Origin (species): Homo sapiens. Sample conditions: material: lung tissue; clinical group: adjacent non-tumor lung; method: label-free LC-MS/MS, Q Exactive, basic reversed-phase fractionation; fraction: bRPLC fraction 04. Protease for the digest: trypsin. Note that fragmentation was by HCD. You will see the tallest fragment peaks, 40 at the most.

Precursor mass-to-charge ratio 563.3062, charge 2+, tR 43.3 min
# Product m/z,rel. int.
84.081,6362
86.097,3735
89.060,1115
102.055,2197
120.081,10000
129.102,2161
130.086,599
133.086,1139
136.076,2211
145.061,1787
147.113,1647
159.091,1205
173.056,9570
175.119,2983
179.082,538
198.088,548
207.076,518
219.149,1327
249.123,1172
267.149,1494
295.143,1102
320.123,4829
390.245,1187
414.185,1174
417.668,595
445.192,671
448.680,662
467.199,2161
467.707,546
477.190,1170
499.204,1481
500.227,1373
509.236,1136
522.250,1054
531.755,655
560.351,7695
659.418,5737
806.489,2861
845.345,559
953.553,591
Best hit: (+43.01)-EFFVGLSKR (99%)
Mods: carbamylation on the N-terminus | Precursor mass error: +0.0 ppm | Share of listed intensity explained: 69% | Backbone bonds with an ion: 6 of 8 | Protein match: N(G),N(G)-dimethylarginine dimethylaminohydrolase 1 (DDAH1, O94760) | Observed mass: 1124.598 Da | Residues the ladder does not order: G5-L6, S7-K8
Fragment assignments: 175.119: y1 +R | 390.245: y3 +SK | 560.351: y5 +GL | 659.418: y6 +V | 806.489: y7 +F | 953.553: y8 +F | 173.056: b1 +(+43.01)-E | 320.123: b2 +F | 145.061: a1 | 267.149: internal-FF-CO | 295.143: internal-FF | 84.081: imm K-NH3 | 86.097: imm L/I | 102.055: imm E | 120.081: imm F